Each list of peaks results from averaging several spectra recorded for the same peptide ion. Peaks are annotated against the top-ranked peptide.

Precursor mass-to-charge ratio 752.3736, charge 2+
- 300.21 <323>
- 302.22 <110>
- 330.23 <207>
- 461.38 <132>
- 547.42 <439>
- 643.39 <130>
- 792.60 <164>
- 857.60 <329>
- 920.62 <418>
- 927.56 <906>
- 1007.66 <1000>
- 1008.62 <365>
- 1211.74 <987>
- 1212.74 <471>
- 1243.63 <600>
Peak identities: y5 at 547.42, y8 +EIM at 920.62, y9 +S at 1007.66, y11 +GF at 1211.74, y3-NH3 at 330.23, y9 isotope at 1008.62, y11 isotope at 1212.74
First choice: YEGFSEIMVTLSK
P(correct): 0.90
Calculated monoisotopic mass: 1502.7327 Da
Order taken from the database: Y1-E2, G3-F4, E6-M8, V9-K13

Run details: The biological source of the sample is Zea mays. Dissociation method: HCD. Fragment masses are of low resolution, good to about 0.5 m/z.